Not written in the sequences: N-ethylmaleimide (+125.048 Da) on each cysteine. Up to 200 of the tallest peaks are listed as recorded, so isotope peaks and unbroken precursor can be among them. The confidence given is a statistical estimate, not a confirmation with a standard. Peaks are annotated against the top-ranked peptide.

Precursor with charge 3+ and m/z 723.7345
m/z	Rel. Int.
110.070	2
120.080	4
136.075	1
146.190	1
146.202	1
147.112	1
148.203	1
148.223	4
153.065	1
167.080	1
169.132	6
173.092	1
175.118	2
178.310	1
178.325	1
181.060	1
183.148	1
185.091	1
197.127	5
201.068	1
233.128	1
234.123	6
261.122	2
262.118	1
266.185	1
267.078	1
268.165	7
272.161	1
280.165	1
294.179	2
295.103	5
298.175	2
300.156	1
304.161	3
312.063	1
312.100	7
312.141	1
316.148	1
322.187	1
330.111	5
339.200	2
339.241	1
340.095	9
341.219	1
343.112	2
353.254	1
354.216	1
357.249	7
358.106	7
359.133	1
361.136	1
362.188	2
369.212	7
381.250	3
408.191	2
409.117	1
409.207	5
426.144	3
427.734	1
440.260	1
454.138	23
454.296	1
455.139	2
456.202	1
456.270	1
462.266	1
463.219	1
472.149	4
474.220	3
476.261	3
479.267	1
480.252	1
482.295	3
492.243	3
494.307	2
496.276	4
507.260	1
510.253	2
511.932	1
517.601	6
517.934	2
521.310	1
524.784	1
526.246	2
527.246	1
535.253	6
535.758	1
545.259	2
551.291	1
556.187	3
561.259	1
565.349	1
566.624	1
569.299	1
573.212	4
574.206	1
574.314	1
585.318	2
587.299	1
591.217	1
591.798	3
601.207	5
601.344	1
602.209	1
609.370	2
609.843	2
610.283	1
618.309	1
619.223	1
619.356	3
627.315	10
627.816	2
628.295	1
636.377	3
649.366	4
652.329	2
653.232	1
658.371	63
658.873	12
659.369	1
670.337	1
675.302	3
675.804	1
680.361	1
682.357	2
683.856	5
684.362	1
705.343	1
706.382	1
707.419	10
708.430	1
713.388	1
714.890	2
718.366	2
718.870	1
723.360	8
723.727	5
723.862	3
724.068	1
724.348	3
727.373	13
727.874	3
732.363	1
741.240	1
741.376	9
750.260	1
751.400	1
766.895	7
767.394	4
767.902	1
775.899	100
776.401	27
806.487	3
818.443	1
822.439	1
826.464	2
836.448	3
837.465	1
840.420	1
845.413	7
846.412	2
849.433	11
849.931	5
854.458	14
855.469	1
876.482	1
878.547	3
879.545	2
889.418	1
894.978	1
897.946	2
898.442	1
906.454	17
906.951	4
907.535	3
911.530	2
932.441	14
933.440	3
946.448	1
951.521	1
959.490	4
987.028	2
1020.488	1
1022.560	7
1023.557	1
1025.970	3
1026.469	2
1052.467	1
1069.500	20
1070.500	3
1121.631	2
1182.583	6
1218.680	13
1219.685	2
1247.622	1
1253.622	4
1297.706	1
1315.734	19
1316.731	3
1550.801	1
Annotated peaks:
147.112 y(1) +K
357.249 y(3) +PL
494.307 y(4) +H
565.349 y(5) +A
636.377 y(6) +A
707.419 y(7) +A
354.216 y(7) 2+
806.487 y(8) +V
907.535 y(9) +T
1022.560 y(10) +D
1121.631 y(11) +V
1218.680 y(12) +P
609.843 y(12) 2+
1315.734 y(13) +P
658.371 y(13) 2+
837.465 y(17) 2+
894.978 y(18) 2+ +D
987.028 y(20) 2+ +AI
197.127 b(2) +PV
268.165 b(3) +A
381.250 b(4) +I
496.276 b(5) +D
670.337 b(7) +SS
741.376 b(8) +A
854.458 b(9) +L
951.521 b(10) +P
339.241 y(3)-H2O
619.356 y(6)-NH3
649.366 y(13)-H2O 2+
652.329 b(7)-H2O
836.448 b(9)-H2O
169.132 a(2)
353.254 a(4)
826.464 a(9)
272.161 int. SAL
294.179 int. PPV
300.156 int. AID
316.148 int. IDS
361.136 int. DSSA
369.212 int. SALP
409.207 int. PPVD
510.253 int. PPVDT
110.070 Imm-H
658.873 y(13) 2+ M+1
659.369 y(13) 2+ M+2
855.469 b(9) M+1
1023.557 y(10) M+1
1219.685 y(12) M+1
1316.731 y(13) M+1
Suggested sequence: PVAIDSSALPPVDTVAAAHPLK [secure, 99%]
PTMs: none; Calculated mass: 2168.1841 Da; Matched intensity: 31%; Cleavages seen: 18 of 21; Precursor neutral mass: 2168.182 Da; Termini: one end was not made by the enzyme; Order not fixed by the main ion series: P1-V2, P20-L21

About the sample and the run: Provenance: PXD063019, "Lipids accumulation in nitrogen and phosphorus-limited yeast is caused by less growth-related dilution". Species listed for the study: Yarrowia lipolytica and Rhodotorula toruloides. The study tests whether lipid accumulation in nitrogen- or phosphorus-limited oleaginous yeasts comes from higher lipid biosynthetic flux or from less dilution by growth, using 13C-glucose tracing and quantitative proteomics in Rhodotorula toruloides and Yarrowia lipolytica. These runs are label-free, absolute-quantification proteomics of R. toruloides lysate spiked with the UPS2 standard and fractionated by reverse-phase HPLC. The sample: strain: IFO0880; material: cells; method: label-free data-dependent acquisition, Orbitrap Fusion Lumos. Digest: trypsin. Method used for fragmentation: HCD.